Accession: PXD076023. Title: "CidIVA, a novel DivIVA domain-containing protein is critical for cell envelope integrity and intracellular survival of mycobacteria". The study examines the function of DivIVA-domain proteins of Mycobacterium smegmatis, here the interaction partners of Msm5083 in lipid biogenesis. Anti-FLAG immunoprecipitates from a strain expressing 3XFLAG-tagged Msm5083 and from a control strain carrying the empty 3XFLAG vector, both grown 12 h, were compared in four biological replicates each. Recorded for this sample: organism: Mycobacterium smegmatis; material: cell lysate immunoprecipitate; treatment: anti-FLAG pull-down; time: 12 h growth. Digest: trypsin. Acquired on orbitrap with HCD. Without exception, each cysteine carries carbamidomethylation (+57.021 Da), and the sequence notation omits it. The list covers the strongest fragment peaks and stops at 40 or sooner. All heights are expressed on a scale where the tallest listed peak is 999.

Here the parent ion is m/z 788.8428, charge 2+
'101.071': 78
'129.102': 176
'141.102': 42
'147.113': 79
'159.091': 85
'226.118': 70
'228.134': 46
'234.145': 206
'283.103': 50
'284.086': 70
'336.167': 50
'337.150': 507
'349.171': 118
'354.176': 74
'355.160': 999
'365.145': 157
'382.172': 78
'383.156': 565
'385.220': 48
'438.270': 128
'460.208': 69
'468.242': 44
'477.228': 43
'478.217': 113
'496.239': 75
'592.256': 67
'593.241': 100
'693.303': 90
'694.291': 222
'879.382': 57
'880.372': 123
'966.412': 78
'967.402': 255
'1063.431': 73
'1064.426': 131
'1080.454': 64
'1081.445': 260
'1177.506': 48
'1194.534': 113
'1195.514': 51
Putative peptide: LSPSQDHDSSDSSSK
Probability correct: 75%
Measured neutral mass: 1575.671 Da
Identified fragments:
'101.071': 78 [imm(Q)]
'129.102': 176 [y1-H2O]
'141.102': 42 [?]
'147.113': 79 [y1]
'159.091': 85 [?]
'226.118': 70 [?]
'228.134': 46 [?]
'234.145': 206 [y2]
'283.103': 50 [?]
'284.086': 70 [?]
'336.167': 50 [?]
'337.150': 507 [?]
'349.171': 118 [?]
'354.176': 74 [?]
'355.160': 999 [?]
'365.145': 157 [?]
'382.172': 78 [?]
'383.156': 565 [?]
'385.220': 48 [?]
'438.270': 128 [?]
'460.208': 69 [?]
'468.242': 44 [?]
'477.228': 43 [?]
'478.217': 113 [?]
'496.239': 75 [b5-NH3]
'592.256': 67 [y6-H2O]
'593.241': 100 [y6-NH3]
'693.303': 90 [?]
'694.291': 222 [?]
'879.382': 57 [?]
'880.372': 123 [b8]
'966.412': 78 [?]
'967.402': 255 [b9]
'1063.431': 73 [?]
'1064.426': 131 [y10]
'1080.454': 64 [?]
'1081.445': 260 [?]
'1177.506': 48 [?]
'1194.534': 113 [?]
'1195.514': 51 [?]